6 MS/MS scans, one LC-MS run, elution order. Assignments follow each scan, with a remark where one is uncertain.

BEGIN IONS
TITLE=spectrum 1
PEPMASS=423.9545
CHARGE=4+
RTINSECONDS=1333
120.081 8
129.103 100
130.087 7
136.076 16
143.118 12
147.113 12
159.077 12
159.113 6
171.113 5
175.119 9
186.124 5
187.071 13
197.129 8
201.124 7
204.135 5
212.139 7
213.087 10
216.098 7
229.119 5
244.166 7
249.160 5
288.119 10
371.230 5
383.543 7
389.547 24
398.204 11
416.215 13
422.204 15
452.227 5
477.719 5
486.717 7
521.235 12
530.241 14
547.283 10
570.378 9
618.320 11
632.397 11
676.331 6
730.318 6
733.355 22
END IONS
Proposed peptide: LGKHEYDESIGE[+57.0215]MK (30%); LGKHEYDESIGEM[+57.0215]K (5%)
These differ only in where the modification sits.
Fragment assignments (first sequence):
  147.113 y1
  521.235 y4
  171.113 b2
  422.204 b7²⁺
  530.241 b9²⁺
  129.103 y1-H2O
  130.087 y1-NH3
  477.719 b8-H2O²⁺
  143.118 a2
  452.227 int(GKHE)
  136.076 immonium Y

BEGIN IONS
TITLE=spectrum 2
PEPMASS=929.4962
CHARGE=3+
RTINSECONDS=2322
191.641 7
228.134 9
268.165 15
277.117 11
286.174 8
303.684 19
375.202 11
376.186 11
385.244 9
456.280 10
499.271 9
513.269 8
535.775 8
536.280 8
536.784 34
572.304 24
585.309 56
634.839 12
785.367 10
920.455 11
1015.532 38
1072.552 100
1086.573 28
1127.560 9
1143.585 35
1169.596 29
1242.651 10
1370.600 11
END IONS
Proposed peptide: ATLVADKNEQVVFEVAPDATKQE[+57.0215]VK (15%); ATLVADKNEQVVFEVAPD[+57.0215]ATKQEVK (15%); ATLVADKNEQVVFEVAPDATK[+57.0215]QEVK (5%)
These differ only in where the modification sits.
Fragment assignments (first sequence):
  1072.552 y9
  536.784 y9²⁺
  1143.585 y10
  572.304 y10²⁺
  1242.651 y11
  286.174 b3
  385.244 b4
  456.280 b5
  535.775 b10²⁺
  1169.596 b11
  585.309 b11²⁺
  634.839 b12²⁺
  268.165 b3-H2O
  228.134 int(QV)
  277.117 int(FE)
  376.186 int(VFE)
  536.280 b10²⁺ iso1

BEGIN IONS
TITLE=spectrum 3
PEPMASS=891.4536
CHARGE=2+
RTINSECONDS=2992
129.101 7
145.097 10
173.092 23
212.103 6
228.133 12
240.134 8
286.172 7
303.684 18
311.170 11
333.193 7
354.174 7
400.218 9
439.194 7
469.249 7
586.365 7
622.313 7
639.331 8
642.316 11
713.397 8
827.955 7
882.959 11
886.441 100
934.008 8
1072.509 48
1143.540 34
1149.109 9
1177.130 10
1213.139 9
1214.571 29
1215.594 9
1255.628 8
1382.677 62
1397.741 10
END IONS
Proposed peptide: TALNPAAAWPFPTGS[+27.9949]RP (55%); TALNPAAAWPFPT[+27.9949]GSRP (30%)
These differ only in where the modification sits.
Fragment assignments (first sequence):
  642.316 y6
  886.441 y8
  1072.509 y9
  1143.540 y10
  1214.571 y11
  1382.677 y13
  173.092 b2
  286.172 b3
  400.218 b4
  639.331 b7
  622.313 b7-NH3
  145.097 a2
  212.103 int(NP)
  228.133 int(LN)
  240.134 int(PAA)
  311.170 int(PAAA)
  354.174 int(NPAA)

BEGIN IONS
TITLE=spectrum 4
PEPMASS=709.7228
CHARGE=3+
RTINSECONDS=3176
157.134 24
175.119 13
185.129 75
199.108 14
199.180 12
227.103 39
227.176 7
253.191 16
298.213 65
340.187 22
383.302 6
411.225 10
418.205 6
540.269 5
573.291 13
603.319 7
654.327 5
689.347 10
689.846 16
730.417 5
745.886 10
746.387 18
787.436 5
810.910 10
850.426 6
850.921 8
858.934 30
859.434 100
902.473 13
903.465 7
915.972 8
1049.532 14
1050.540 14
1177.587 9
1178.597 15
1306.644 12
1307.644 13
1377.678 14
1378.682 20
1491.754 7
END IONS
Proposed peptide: not identified

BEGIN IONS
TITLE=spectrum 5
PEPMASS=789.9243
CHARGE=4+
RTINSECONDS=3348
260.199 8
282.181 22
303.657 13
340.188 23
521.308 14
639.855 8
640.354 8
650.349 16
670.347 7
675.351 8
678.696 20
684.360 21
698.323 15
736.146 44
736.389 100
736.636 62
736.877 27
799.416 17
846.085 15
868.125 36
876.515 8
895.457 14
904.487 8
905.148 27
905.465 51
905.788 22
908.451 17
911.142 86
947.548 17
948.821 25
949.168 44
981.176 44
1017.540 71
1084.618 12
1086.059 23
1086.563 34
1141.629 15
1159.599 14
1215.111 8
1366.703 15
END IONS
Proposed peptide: TLPIEGVQFHPESILSEHGHALLENFLK via the M+1 peak (95%)
Theoretical neutral mass: 3154.6451 Da
Matched intensity: 49%
Backbone bonds with an ion: 16 of 27
Fragment assignments:
  260.199 y2
  521.308 y4
  650.349 y5
  876.515 y7
  947.548 y8
  1084.618 y9
  1141.629 y10
  639.855 y11²⁺
  904.487 y16²⁺
  1017.540 y18²⁺
  678.696 y18³⁺
  1086.059 y19²⁺
  1159.599 y20²⁺
  868.125 y23³⁺
  911.142 y24³⁺
  948.821 y25³⁺
  981.176 y26³⁺
  1215.111 y21-NH3²⁺
  1366.703 b25-NH3²⁺
  340.188 int(PIE)
  640.354 y11²⁺ iso1
  1086.563 y19²⁺ iso1

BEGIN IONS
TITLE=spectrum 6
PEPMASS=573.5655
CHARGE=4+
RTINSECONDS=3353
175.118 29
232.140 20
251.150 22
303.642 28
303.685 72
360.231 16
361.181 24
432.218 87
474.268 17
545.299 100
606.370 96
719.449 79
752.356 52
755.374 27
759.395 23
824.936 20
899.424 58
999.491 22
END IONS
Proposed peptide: HLFDELPAKPLATVDVLAQ[+0.9840]GR (90%)
Theoretical neutral mass: 2290.2321 Da
Matched intensity: 42%
Backbone bonds with an ion: 8 of 20
Fragment assignments:
  175.118 y1
  232.140 y2
  361.181 y3
  432.218 y4
  545.299 y5
  759.395 y7
  251.150 b2
  755.374 b6

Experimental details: organism=Burkholderia sp. H5.7(2011). Experimental condition: strain: SRS-46; genome: SAMN08567954; material: cells; treatment: uranyl nitrate; dose: 1000 µM uranium; time: 1 day; medium: 4 M medium with 0.04% yeast extract. The digestion used trypsin. MS used: Q Exactive.